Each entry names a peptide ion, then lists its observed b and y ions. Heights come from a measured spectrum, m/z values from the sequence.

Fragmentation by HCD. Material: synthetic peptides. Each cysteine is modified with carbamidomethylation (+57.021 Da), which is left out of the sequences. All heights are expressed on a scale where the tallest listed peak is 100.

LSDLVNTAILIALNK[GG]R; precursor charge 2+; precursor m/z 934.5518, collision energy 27
mz:316.150 ab:37 [b3]
mz:429.234 ab:27 [b4]
mz:528.303 ab:23 [b5]
mz:531.300 ab:31 [y3]
mz:644.384 ab:35 [y4]
mz:715.421 ab:95 [y5]
mz:743.393 ab:16 [b7]
mz:814.430 ab:26 [b8]
mz:828.505 ab:83 [y6]
mz:834.494 ab:9 [y14^2+]
mz:878.010 ab:12 [y15^2+]
mz:927.515 ab:24 [b9]
mz:941.589 ab:100 [y7]
mz:1040.599 ab:23 [b10]
mz:1054.673 ab:83 [y8]
mz:1125.710 ab:62 [y9]
mz:1153.683 ab:14 [b11]
mz:1226.758 ab:43 [y10]
mz:1340.801 ab:94 [y11]
mz:1439.869 ab:22 [y12]

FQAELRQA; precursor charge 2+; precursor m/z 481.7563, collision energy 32
mz:218.114 ab:2 [y2]
mz:276.134 ab:20 [b2]
mz:347.171 ab:3 [b3]
mz:374.215 ab:6 [y3]
mz:487.299 ab:24 [y4]
mz:616.341 ab:21 [y5]
mz:687.378 ab:100 [y6]
mz:745.399 ab:1 [b6]
mz:815.437 ab:10 [y7]

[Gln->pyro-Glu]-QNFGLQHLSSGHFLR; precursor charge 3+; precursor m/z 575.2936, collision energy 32
mz:175.119 ab:21 [y1]
mz:226.082 ab:23 [b2]
mz:286.669 ab:21 [y4^2+]
mz:288.203 ab:12 [y2]
mz:315.180 ab:10 [y5^2+]
mz:358.696 ab:12 [y6^2+]
mz:373.151 ab:33 [b3]
mz:402.212 ab:19 [y7^2+]
mz:430.172 ab:60 [b4]
mz:435.271 ab:44 [y3]
mz:458.754 ab:15 [y8^2+]
mz:527.283 ab:98 [y9^2+]
mz:543.256 ab:7 [b5]
mz:572.330 ab:15 [y4]
mz:591.312 ab:21 [y10^2+]
mz:629.352 ab:22 [y5]
mz:645.305 ab:4 [b12^2+]
mz:647.854 ab:24 [y11^2+]
mz:676.365 ab:100 [y12^2+]
mz:716.384 ab:33 [y6]
mz:749.899 ab:23 [y13^2+]
mz:803.416 ab:92 [y7]
mz:808.374 ab:7 [b7]
mz:916.500 ab:57 [y8]
mz:921.458 ab:5 [b8]
mz:1008.490 ab:4 [b9]
mz:1053.559 ab:20 [y9]
mz:1152.543 ab:2 [b11]